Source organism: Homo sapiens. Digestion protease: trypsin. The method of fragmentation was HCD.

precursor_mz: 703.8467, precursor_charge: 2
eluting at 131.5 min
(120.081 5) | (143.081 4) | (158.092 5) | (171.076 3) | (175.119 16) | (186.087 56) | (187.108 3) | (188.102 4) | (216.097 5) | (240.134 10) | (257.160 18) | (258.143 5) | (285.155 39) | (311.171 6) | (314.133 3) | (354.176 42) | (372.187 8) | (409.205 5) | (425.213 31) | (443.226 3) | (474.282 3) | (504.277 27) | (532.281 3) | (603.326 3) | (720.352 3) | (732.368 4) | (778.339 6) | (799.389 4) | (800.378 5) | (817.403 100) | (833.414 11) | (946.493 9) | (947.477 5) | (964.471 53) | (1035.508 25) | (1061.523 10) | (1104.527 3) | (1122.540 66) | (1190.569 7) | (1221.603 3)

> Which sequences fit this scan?
(carb)-AAVSAFPTDSLER (confidence 99%)

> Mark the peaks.
y1: 175.12
y4: 504.28
y6: 720.35
y7: 817.40
y7²⁺: 409.21
y8: 964.47
y9: 1035.51
y10: 1122.54
y11: 1221.60
b2: 186.09
b3: 285.16
b4: 372.19
b5: 443.23
y7-H2O: 799.39
y7-NH3: 800.38
y10-H2O: 1104.53
b4-H2O: 354.18
b5-H2O: 425.21
a2: 158.09
a3: 257.16
VS internal: 187.11
AVS-H2O internal: 240.13
AVS internal: 258.14
PTD internal: 314.13
immonium F: 120.08

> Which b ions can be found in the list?
b2, b3, b4 and b5.

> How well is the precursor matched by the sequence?
From the calculated m/z, 703.8492, an error of -3.5 ppm follows.

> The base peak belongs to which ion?
You are looking at y7 at m/z 817.403, which corresponds to the last 7 residues (PTDSLER), charge 1+.